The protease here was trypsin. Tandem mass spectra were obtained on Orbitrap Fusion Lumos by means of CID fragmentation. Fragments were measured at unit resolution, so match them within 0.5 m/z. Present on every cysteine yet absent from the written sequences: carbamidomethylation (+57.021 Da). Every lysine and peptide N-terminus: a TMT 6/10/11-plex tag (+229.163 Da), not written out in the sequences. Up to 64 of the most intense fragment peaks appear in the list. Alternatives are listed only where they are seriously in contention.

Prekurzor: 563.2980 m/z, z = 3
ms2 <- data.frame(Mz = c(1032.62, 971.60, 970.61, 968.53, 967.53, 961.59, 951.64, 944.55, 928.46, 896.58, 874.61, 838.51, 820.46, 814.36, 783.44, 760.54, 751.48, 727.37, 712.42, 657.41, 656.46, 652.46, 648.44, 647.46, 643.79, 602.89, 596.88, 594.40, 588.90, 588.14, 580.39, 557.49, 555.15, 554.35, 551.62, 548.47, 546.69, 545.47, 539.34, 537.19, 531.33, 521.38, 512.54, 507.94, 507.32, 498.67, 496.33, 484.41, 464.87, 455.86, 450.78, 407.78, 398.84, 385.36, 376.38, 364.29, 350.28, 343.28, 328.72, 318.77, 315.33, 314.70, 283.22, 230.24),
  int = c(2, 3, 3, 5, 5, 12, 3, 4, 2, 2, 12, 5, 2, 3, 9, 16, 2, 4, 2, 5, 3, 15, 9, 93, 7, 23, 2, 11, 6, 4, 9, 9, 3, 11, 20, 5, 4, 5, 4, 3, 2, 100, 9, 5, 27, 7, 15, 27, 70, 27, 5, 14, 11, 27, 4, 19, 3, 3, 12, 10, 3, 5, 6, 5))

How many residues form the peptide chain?
Number of residues: 12.

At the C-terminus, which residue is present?
The residue is arginine (R).

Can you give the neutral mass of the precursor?
1686.872 Da, from (m/z − 1.00728) × 3.

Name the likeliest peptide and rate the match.
1. EHCASNIYVPIR - 99%

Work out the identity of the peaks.
328.72: b3++
364.29: b4++
385.36: y3
407.78: b5++
455.86: b6-H2O++
464.87: b6++
484.41: y4
496.33: b2
512.54: b7-H2O++
521.38: b7++
557.49: parent-H2O+++
596.88: y10++
602.89: b8++
647.46: y5
648.44: y5 M+1
652.46: b9++
727.37: b4
760.54: y6
814.36: b5
874.61: y7
928.46: b6
944.55: y8-NH3
961.59: y8
1032.62: y9